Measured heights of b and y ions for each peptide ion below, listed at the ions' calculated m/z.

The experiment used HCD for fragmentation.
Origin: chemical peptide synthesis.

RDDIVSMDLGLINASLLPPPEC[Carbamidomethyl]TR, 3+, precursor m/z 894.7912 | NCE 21
428.703 37 y7²⁺
485.245 4 y8²⁺
500.246 1 b4
599.315 2 b5
608.306 2 b11²⁺
662.293 1 y5
664.848 4 b12²⁺
721.869 3 b13²⁺
757.388 16 b14²⁺
759.345 5 y6
800.904 9 b15²⁺
817.387 2 b7
856.398 100 y7
913.988 18 b17²⁺
969.482 13 y8
1082.566 3 y9
1169.598 4 y10
1215.604 4 b11
1328.688 4 b12
1826.968 4 b17

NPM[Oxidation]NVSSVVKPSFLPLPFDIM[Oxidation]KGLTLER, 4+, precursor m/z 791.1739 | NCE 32
175.119 32 y1
212.103 17 b2
304.162 6 y2
359.138 22 b3
408.751 9 y7²⁺
417.246 29 y3
473.181 11 b4
479.259 5 y12³⁺
482.268 11 y8²⁺
518.293 12 y4
538.810 18 y9²⁺
549.304 3 y14³⁺
572.250 22 b5
596.324 7 y10²⁺
631.377 9 y5
659.282 5 b6
669.858 2 y11²⁺
688.399 44 y6
697.383 19 y18³⁺
702.353 5 b13²⁺
718.384 100 y12²⁺
740.082 13 y19³⁺
746.314 4 b7
758.895 6 b14²⁺
774.926 8 y13²⁺
807.421 4 b15²⁺
816.494 20 y7
823.453 80 y14²⁺
835.138 3 y22³⁺
844.439 2 b23³⁺
845.382 10 b8
863.963 2 b16²⁺
864.149 18 y23³⁺
879.995 13 y15²⁺
897.171 4 y24³⁺
935.186 6 y25³⁺
944.451 11 b9
953.511 5 b26³⁺
953.529 5 y16²⁺
963.529 12 y8
996.526 3 b27³⁺
997.045 6 y17²⁺
1045.571 46 y18²⁺
1076.613 7 y9
1109.619 6 y19²⁺
1191.640 6 y10
1338.709 3 y11
1435.761 16 y12
1645.898 10 y14

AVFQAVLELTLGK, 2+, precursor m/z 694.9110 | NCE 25
147.113 1 y1
171.113 25 b2
204.134 12 y2
317.218 9 y3
318.181 14 b3
418.266 17 y4
446.240 20 b4
517.277 27 b5
531.350 14 y5
536.324 12 y10²⁺
609.858 82 y11²⁺
616.345 16 b6
659.392 1 y12²⁺
660.393 28 y6
729.429 7 b7
773.477 67 y7
858.472 7 b8
872.545 66 y8
943.582 100 y9
971.556 6 b9
1071.641 39 y10
1218.709 35 y11

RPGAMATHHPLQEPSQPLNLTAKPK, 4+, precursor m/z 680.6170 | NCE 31
147.113 4 y1
244.166 22 y2
254.161 2 b2
329.218 2 y6²⁺
372.261 5 y3
386.240 3 y7²⁺
411.706 2 b8²⁺
433.224 5 b12³⁺
443.298 6 y4
476.238 18 b13³⁺
480.235 23 b9²⁺
491.308 55 y9²⁺
508.589 19 b14³⁺
528.761 5 b10²⁺
537.600 15 b15³⁺
544.345 28 y5
555.338 3 y10²⁺
580.286 11 b16³⁺
585.303 14 b11²⁺
612.637 6 b17³⁺
647.380 5 y12²⁺
649.333 28 b12²⁺
650.332 9 b18³⁺
657.429 19 y6
685.345 4 b7
713.854 100 b13²⁺
726.041 4 b20³⁺
762.380 6 b14²⁺
771.472 48 y7
805.896 22 b15²⁺
822.404 21 b8
869.926 73 b16²⁺
880.999 10 y16²⁺
884.556 10 y8
959.463 22 b9
974.994 4 b18²⁺
981.609 51 y9
1032.016 3 b19²⁺
1169.600 3 b11
1426.701 2 b13

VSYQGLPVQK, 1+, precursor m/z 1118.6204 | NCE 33
275.171 15 y2
374.240 4 y3
471.293 100 y4
478.230 1 b4
535.251 5 b5
584.377 5 y5
641.398 10 y6
648.335 6 b6
745.388 1 b7
769.457 1 y7
844.456 2 b8
932.520 2 y8
972.515 1 b9
1019.552 2 y9

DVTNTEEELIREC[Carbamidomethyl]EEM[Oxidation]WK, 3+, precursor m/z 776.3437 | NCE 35
147.113 72 y1
215.103 100 b2
316.150 22 b3
333.192 70 y2
480.228 18 y3
531.241 4 b5
592.247 12 y8²⁺
609.270 10 y4
648.789 8 y9²⁺
660.284 3 b6
705.331 12 y10²⁺
769.853 14 y11²⁺
834.374 20 y12²⁺
898.895 11 y13²⁺
949.419 12 y14²⁺
997.919 6 b16²⁺
1006.440 4 y15²⁺
1056.964 9 y16²⁺
1183.487 4 y8

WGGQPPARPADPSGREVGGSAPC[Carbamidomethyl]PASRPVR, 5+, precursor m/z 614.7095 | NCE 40
175.119 15 y1
186.124 1 y3²⁺
244.108 5 b2
264.174 1 y4²⁺
274.187 1 y2
301.130 10 b3
307.690 1 y5²⁺
371.240 6 y3
391.735 6 y7²⁺
429.188 1 b4
471.751 1 y8²⁺
520.277 7 y9²⁺
555.795 2 y10²⁺
565.962 1 y16³⁺
567.278 1 b11²⁺
584.969 1 y17³⁺
599.311 1 y11²⁺
613.980 1 y18³⁺
627.822 1 y12²⁺
646.331 100 y19³⁺
656.333 7 y13²⁺
705.867 4 y14²⁺
708.352 1 y21³⁺
740.703 2 y22³⁺
770.388 4 y15²⁺
782.463 3 y7
816.416 1 y24³⁺
850.432 1 b8
908.448 1 b18²⁺
942.494 1 y8
947.485 20 b9
968.992 1 y19²⁺
1039.547 1 y9
1064.520 1 b22²⁺